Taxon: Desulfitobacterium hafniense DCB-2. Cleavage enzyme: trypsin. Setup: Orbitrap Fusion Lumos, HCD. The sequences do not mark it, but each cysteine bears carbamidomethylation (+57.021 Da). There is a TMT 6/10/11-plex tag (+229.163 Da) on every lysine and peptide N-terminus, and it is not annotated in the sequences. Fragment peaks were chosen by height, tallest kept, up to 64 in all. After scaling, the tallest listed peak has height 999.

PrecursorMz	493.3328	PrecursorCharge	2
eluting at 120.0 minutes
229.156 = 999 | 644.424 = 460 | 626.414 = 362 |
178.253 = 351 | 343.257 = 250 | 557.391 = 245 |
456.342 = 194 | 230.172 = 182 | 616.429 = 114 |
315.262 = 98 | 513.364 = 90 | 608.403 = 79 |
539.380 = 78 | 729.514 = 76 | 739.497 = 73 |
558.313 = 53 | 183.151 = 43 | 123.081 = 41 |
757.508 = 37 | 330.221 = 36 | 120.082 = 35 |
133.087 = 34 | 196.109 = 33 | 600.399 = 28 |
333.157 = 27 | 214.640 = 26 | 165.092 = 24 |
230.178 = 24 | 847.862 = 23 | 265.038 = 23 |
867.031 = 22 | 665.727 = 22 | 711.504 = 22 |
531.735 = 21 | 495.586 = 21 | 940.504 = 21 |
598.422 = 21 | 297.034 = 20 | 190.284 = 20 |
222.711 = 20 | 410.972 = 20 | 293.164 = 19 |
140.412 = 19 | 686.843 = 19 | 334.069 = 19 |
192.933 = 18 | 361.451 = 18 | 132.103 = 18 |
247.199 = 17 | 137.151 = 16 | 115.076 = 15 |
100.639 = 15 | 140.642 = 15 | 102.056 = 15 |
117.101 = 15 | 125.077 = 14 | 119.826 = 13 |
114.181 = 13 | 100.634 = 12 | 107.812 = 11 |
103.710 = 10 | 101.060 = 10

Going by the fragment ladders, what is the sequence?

With a charge of 2+, the precursor at m/z 493.3328 amounts to 984.651 Da as a neutral molecule.

b series, read from the N-terminus, beginning at a proton (1.007):
b1 343.257: +342.250 = L/I with the terminal +229.16
b2 456.342: +113.085 = L/I
b3 557.391: +101.049 = T
b4 644.424: +87.033 = S
b5 757.508: +113.084 = L/I
Gap from the last b ion to MH+ - H2O: 210.14 = possibly L/I + P (order not shown)

These singly charged ions give only part of the sequence: LLTSL[210.14]. Mass does not tell L from I, so L stands for either.

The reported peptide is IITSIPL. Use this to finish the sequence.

- PL: calculated 210.137, observed 210.14
Calculated mass 984.642 Da; observed 984.651 Da.

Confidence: 98%
Ion assignments: 132.103 (y1); 229.156 (y2); 230.172 (intact tag); 315.262 (a1); 343.257 (b1); 456.342 (b2); 539.380 (b3-H2O); 557.391 (b3); 616.429 (a4); 626.414 (b4-H2O); 644.424 (b4); 729.514 (a5); 739.497 (b5-H2O); 757.508 (b5)